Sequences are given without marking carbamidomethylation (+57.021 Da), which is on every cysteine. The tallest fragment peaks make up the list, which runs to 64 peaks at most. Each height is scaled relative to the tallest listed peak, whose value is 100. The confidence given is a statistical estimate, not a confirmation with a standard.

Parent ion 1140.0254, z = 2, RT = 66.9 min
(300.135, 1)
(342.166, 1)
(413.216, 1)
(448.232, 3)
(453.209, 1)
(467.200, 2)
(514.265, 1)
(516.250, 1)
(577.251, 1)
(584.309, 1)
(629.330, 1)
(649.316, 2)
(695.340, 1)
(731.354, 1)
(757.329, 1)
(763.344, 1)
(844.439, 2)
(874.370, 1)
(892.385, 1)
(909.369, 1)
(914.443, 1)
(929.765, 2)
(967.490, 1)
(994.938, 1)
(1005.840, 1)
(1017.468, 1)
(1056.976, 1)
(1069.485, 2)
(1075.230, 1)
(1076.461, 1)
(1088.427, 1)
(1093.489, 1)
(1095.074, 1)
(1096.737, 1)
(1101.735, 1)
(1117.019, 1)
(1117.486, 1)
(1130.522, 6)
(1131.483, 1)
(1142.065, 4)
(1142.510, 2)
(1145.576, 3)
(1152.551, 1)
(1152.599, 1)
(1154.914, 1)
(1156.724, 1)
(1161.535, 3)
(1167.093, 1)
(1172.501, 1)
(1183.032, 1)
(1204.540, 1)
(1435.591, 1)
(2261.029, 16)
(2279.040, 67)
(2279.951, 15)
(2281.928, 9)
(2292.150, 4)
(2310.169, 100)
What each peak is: 448.232 -> y3 +LCR; 763.344 -> y6 +DAE; 892.385 -> y7 +E; 1435.591 -> y12; 731.354 -> b8; 844.439 -> b9 +I; 874.370 -> y7-18; 584.309 -> b7-18; 1142.510 -> b12-18; 2279.040 -> p
Proposed peptide: AASSLATEIDNSNLEDAELCR
Confidence: 0.90
Other possibilities: none
Mods: only the fixed ones | Molecular formula: C91H151N27O39S | Calculated monoisotopic mass: 2278.0383 Da | Precursor error: -0.9 ppm | Explained intensity: 28% | Cleavages seen: 5 of 20 | Order not fixed by the main ion series: A1-E8, D10-L14, D16-E18, L19-R21

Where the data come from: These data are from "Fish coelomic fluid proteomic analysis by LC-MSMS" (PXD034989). The protein sample was treated with trypsin for digestion. Data acquired on timsTOF Pro.